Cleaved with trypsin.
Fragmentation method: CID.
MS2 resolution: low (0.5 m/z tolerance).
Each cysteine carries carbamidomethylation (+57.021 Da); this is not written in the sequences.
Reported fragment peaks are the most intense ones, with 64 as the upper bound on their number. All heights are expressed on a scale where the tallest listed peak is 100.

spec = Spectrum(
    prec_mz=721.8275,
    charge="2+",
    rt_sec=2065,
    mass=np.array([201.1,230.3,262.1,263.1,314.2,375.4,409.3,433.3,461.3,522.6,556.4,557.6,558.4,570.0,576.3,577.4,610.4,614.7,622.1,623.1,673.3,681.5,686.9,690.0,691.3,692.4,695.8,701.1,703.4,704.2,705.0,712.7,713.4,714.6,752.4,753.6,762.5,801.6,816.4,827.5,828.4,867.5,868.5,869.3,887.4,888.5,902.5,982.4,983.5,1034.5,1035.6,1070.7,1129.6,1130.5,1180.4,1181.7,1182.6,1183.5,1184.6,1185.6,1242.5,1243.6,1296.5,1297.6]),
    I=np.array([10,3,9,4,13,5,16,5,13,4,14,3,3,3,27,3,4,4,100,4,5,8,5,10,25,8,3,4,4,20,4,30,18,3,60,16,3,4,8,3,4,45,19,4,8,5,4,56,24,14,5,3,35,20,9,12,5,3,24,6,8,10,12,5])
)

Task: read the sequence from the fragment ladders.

The precursor has m/z 721.8275 and charge 2+, which gives a neutral mass of 1441.640 Da.

For the y series, read from the C-terminus and start from water plus a proton (19.018):
y2 262.1: +243.1 = maybe D + K/Q, or E + N, or G + W, or R + S; order not shown
y3 409.3: +147.2 = F
y ion 752.4: +343.1 = a gap (residues unknown)
y ion 867.5: +115.1 = D
y ion 982.4: +114.9 = D
y ion 1129.6: +147.2 = F
y ion 1242.5: +112.9 = L/I
What is left from the last y ion to MH+: 200.1 = maybe A + E, or L/I + S, or T + V; order not shown

From the N-terminus, the b series, with one proton (1.007) as its origin:
b2 201.1: +200.1 = maybe A + E, or L/I + S, or T + V; order not shown
b3 314.2: +113.1 = L/I
b4 461.3: +147.1 = F
b5 576.3: +115.0 = D
b6 691.3: +115.0 = D
b8 887.4: +196.1 = maybe P + V; order not shown
b9 1034.5: +147.1 = perhaps F, or M(+15.99)
b10 1181.7: +147.2 = F
b11 1296.5: +114.8 = D
How far from the last b ion to MH+ minus water? 128.1 = K/Q

Combined: [200.1]LFDD[196.1][147.1]FD(K/Q). These steps give only the mass of each gap. L = Leu or Ile.

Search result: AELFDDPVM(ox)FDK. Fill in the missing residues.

Gap 200.1 -> AE (200.080)
Gap 196.1 -> PV (196.121)
Gap 147.1 -> M(ox) (147.035)
The whole peptide comes to 1441.644 Da, against 1441.640 measured.

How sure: high, 99%
Marked peaks: 622.1 (y10++), 752.4 (y6), 982.4 (y8), 867.5 (y7), 1129.6 (y9), 712.7 (p-H2O++), 576.3 (b5), 691.3 (b6), 983.5 (y8 13C), 1130.5 (y9 13C), 868.5 (y7 13C), 409.3 (y3), 753.6 (y6 13C), 556.4 (y4 or y9-H2O++), 1034.5 (b9), 461.3 (b4), 314.2 (b3), 1296.5 (b11), 1181.7 (b10), 201.1 (b2), 262.1 (y2), 692.4 (b6 13C), 887.4 (b8), 1242.5 (y10), 1035.6 (b9 13C), 1182.6 (b10 13C), 1297.6 (b11 13C), 433.3 (a4), 888.5 (b8 13C), 673.3 (b6-H2O), 558.4 (b5-H2O), 577.4 (b5 13C)